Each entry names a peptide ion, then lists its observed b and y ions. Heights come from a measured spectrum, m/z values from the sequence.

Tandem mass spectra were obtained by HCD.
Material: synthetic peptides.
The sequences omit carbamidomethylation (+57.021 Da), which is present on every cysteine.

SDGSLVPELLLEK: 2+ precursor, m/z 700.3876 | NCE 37
841.503  1.00 <y_7>
203.066  0.35 <b_2>
389.239  0.25 <y_3>
260.088  0.24 <b_3>
502.324  0.20 <y_4>
940.571  0.20 <y_8>
615.408  0.17 <y_5>
347.120  0.16 <b_4>
276.155  0.10 <y_2>
460.204  0.10 <b_5>
147.113  0.07 <y_1>
744.450  0.06 <y_6>
421.255  0.04 <y_7^2>
1053.655  0.04 <y_9>
1197.709  0.01 <y_11>

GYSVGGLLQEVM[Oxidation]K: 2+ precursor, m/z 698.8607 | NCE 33
990.529  1.00 <y_9>
308.124  0.55 <b_3>
221.092  0.48 <b_2>
763.402  0.38 <y_6>
294.148  0.30 <y_2>
650.318  0.25 <y_5>
933.507  0.25 <y_8>
522.259  0.23 <y_4>
393.217  0.22 <y_3>
1089.597  0.12 <y_10>
1176.629  0.11 <y_11>
147.113  0.09 <y_1>
876.486  0.09 <y_7>
382.205  0.02 <y_6^2>
407.193  0.02 <b_4>
464.214  0.02 <b_5>
495.768  0.02 <y_9^2>
545.302  0.02 <y_10^2>

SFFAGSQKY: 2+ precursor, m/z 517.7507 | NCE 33
800.394  1.00 <y_7>
235.108  0.94 <b_2>
653.325  0.82 <y_6>
582.288  0.65 <y_5>
310.176  0.51 <y_2>
382.176  0.30 <b_3>
182.081  0.18 <y_1>
525.267  0.12 <y_4>
438.235  0.08 <y_3>
400.701  0.05 <y_7^2>
327.166  0.04 <y_6^2>
453.213  0.03 <b_4>

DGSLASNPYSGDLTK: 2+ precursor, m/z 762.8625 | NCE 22
880.441  1.00 <y_8>
1081.516  0.64 <y_10>
1152.553  0.43 <y_11>
994.484  0.30 <y_9>
444.209  0.28 <b_5>
260.088  0.20 <b_3>
633.322  0.16 <y_12^2>
373.172  0.13 <b_4>
645.284  0.13 <b_7>
620.325  0.11 <y_6>
531.241  0.09 <b_6>
533.293  0.09 <y_5>
248.160  0.07 <y_2>
676.838  0.05 <y_13^2>
147.113  0.04 <y_1>
361.245  0.04 <y_3>
783.388  0.04 <y_7>
905.400  0.03 <b_9>
1265.637  0.03 <y_12>
476.271  0.02 <y_4>
576.780  0.02 <y_11^2>
992.432  0.02 <b_10>
1277.564  0.02 <b_13>
1378.612  0.02 <b_14>
440.724  0.01 <y_8^2>
705.349  0.01 <y_14^2>
1164.480  0.01 <b_12>

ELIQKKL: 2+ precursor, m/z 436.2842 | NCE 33
388.292  1.00 <y_3>
260.197  0.99 <y_2>
629.434  0.98 <y_5>
243.134  0.79 <b_2>
516.350  0.77 <y_4>
370.737  0.72 <b_6^2>
315.221  0.59 <y_5^2>
132.102  0.52 <y_1>
740.466  0.31 <b_6>
371.763  0.29 <y_6^2>
356.218  0.13 <b_3>
484.277  0.13 <b_4>
258.679  0.10 <y_4^2>

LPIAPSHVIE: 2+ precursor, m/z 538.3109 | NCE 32
752.394  1.00 <y_7>
211.144  0.90 <b_2>
481.769  0.75 <y_9^2>
681.357  0.71 <y_6>
408.242  0.51 <b_8^2>
358.708  0.50 <b_7^2>
865.478  0.40 <y_8>
261.145  0.39 <y_2>
716.409  0.34 <b_7>
815.477  0.25 <b_8>
962.531  0.21 <y_9>
148.060  0.14 <y_1>
324.228  0.14 <b_3>
395.265  0.14 <b_4>
497.272  0.12 <y_4>
341.182  0.07 <y_6^2>
584.304  0.06 <y_5>
464.784  0.05 <b_9^2>
579.350  0.04 <b_6>
376.701  0.03 <y_7^2>

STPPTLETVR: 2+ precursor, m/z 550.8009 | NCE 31
456.761  1.00 <y_8^2>
815.462  0.24 <y_7>
408.235  0.17 <y_7^2>
912.515  0.13 <y_8>
718.409  0.06 <y_6>
189.087  0.03 <b_2>
617.362  0.03 <y_5>
175.119  0.02 <y_1>
504.278  0.02 <y_4>
375.235  0.01 <y_3>

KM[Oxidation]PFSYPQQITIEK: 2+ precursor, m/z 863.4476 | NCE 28
1450.740  1.00 <b_12>
276.138  0.41 <b_2>
956.541  0.38 <y_8>
725.874  0.22 <b_12^2>
799.400  0.22 <y_13^2>
1206.636  0.21 <y_10>
1119.604  0.16 <y_9>
490.287  0.13 <y_4>
770.354  0.08 <b_6>
790.395  0.07 <b_13^2>
389.239  0.06 <y_3>
147.113  0.05 <y_1>
562.266  0.04 <b_9^2>
603.371  0.04 <y_5>
1353.705  0.04 <y_11>
520.259  0.03 <b_4>
607.291  0.03 <b_5>
618.808  0.03 <b_10^2>
669.332  0.03 <b_11^2>
995.466  0.03 <b_8>
1236.608  0.03 <b_10>
1597.793  0.03 <y_13>
1337.656  0.02 <b_11>